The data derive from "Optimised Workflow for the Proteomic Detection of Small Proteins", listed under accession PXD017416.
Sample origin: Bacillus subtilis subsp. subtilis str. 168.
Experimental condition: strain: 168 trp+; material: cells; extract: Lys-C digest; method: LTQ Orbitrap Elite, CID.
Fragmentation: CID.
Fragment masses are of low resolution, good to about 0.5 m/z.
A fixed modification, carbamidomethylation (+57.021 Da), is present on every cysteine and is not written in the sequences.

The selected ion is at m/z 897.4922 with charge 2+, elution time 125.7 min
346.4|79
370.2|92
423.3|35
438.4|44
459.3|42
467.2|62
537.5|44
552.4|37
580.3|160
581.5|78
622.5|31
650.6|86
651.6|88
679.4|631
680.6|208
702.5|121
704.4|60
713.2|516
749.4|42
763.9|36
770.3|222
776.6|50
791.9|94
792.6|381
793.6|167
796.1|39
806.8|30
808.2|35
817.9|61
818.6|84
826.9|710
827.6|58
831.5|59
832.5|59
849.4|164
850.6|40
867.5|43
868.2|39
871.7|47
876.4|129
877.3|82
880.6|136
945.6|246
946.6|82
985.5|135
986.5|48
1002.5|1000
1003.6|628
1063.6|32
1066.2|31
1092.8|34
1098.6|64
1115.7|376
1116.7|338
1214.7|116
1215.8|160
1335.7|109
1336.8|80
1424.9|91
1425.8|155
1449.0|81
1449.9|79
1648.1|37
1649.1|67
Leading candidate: [Carbamyl]-VLNPIVIGNENEIQAK
Probability correct: 0.90
Other possibilities: -
Modifications: carbamylation on the N-terminus | Elemental formula: C78H132N22O26 | Cleavages seen: 12 of 15 | Protein: Phosphate acetyltransferase (pta, P39646) | Taxon: Bacillus subtilis | Neutral mass: 1792.970 Da | Residues whose order the peaks leave open: G8-N9, N11-E12, Q14-A15
Peak identities:
346.4|79 "y3"
370.2|92 "b3"
423.3|35 "unassigned"
438.4|44 "unassigned"
459.3|42 "y4"
467.2|62 "b4"
537.5|44 "unassigned"
552.4|37 "a5"
580.3|160 "b5"
581.5|78 "unassigned"
622.5|31 "unassigned"
650.6|86 "unassigned"
651.6|88 "a6"
679.4|631 "b6"
680.6|208 "b6 iso1"
702.5|121 "y6"
704.4|60 "unassigned"
713.2|516 "y13++"
749.4|42 "unassigned"
763.9|36 "unassigned"
770.3|222 "y14++"
776.6|50 "unassigned"
791.9|94 "unassigned"
792.6|381 "b7"
793.6|167 "b7 iso1"
796.1|39 "unassigned"
806.8|30 "unassigned"
808.2|35 "unassigned"
817.9|61 "unassigned"
818.6|84 "unassigned"
826.9|710 "y15++"
827.6|58 "unassigned"
831.5|59 "y7"
832.5|59 "b8-NH3"
849.4|164 "unassigned"
850.6|40 "unassigned"
867.5|43 "unassigned"
868.2|39 "unassigned"
871.7|47 "unassigned"
876.4|129 "unassigned"
877.3|82 "unassigned"
880.6|136 "unassigned"
945.6|246 "b9-H2O or y8"
946.6|82 "unassigned"
985.5|135 "y9-NH3"
986.5|48 "y9-NH3 iso1"
1002.5|1000 "y9"
1003.6|628 "y9 iso1"
1063.6|32 "unassigned"
1066.2|31 "unassigned"
1092.8|34 "b10"
1098.6|64 "y10-NH3"
1115.7|376 "y10"
1116.7|338 "y10 iso1"
1214.7|116 "y11"
1215.8|160 "unassigned"
1335.7|109 "b12"
1336.8|80 "b12 iso1"
1424.9|91 "y13"
1425.8|155 "unassigned"
1449.0|81 "b13"
1449.9|79 "b13 iso1"
1648.1|37 "b15"
1649.1|67 "unassigned"